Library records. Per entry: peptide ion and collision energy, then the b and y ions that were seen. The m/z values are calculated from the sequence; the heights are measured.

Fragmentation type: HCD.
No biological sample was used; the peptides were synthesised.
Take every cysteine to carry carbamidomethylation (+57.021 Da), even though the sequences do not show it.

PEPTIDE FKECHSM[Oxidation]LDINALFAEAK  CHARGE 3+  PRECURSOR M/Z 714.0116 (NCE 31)
<peaks>
147.1128 20 y1
218.1499 48 y2
276.1707 18 b2
347.1925 16 y3
351.6550 3 b5^2
395.1711 4 b6^2
405.2133 9 b3
418.2296 36 y4
432.2347 2 y8^2
468.6888 24 b7^2
525.2308 15 b8^2
565.2980 69 y5
582.7443 100 b9^2
639.2863 16 b10^2
678.3821 53 y6
696.3077 22 b11^2
702.3028 19 b5
731.8263 32 b12^2
749.4192 48 y7
788.3683 19 b13^2
863.4622 74 y8
932.9320 15 y16^2
936.3702 7 b7
976.5462 28 y9
996.9795 3 y17^2
997.4609 6 b17^2
1049.4543 3 b8
1091.5731 23 y10
1164.4812 16 b9
1204.6572 10 y11
1277.5653 3 b10
</peaks>

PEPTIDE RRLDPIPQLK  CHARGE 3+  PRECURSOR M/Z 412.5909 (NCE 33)
<peaks>
147.1128 10 y1
157.1084 2 b2^2
213.6504 1 b3^2
260.1969 7 y2
271.1639 100 b4^2
313.2095 2 b2
319.6903 5 b5^2
376.2323 32 b6^2
388.2554 1 y3
424.7587 9 b7^2
485.3082 28 y4
488.7880 26 b8^2
541.3205 12 b4
545.3300 1 b9^2
598.3923 1 y5
695.4450 7 y6
751.4573 3 b6
</peaks>

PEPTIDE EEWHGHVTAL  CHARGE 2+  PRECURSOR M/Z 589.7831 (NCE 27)
<peaks>
132.1019 23 y1
203.1390 52 y2
259.0925 18 b2
304.1867 25 y3
367.7008 5 y7^2
388.6592 16 b6^2
403.2551 4 y4
438.1934 34 b7^2
445.1718 4 b3
460.7405 21 y8^2
488.7172 100 b8^2
524.2358 92 b9^2
525.2618 5 y9^2
540.3140 4 y5
582.2307 14 b4
597.3355 19 y6
639.2521 8 b5
734.3944 33 y7
776.3110 55 b6
875.3795 59 b7
920.4737 21 y8
976.4272 14 b8
1047.4642 11 b9
1049.5164 1 y9
</peaks>